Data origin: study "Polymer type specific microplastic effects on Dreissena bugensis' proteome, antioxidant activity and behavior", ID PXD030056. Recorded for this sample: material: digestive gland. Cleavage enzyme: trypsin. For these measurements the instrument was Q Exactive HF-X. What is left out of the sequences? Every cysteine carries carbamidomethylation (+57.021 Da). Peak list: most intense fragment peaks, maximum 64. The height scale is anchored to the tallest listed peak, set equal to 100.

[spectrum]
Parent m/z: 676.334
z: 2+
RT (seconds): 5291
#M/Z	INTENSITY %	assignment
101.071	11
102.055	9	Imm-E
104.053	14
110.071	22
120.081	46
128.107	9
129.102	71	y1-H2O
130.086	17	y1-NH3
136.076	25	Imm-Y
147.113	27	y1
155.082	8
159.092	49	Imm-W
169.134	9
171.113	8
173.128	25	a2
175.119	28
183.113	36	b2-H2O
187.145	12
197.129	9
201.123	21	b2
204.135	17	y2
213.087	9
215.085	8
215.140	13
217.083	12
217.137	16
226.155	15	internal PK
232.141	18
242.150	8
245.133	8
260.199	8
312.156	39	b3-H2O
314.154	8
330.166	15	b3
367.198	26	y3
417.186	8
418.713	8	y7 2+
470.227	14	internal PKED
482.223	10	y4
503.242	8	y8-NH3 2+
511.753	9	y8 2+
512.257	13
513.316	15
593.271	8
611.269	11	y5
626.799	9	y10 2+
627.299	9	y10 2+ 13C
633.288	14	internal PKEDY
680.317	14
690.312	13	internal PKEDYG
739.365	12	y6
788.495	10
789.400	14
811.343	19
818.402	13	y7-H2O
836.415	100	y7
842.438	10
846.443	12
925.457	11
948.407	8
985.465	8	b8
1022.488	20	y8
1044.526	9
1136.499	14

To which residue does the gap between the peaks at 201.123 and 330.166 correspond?
A difference of 129.043 is observed; it matches glutamate (E), residue mass 129.043.

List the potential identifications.
  VTEWPKEDYGK [90%]

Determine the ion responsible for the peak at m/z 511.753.
Peak m/z 511.753 -> y8 2+: the last 8 residues (WPKEDYGK), charge 2+.

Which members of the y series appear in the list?
y1, y2, y3, y4, y5, y6, y7, y8 and y10.

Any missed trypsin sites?
The count is 1, after K6.

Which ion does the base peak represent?
mz=836.415; ion=y7; description=the last 7 residues (PKEDYGK), charge 1+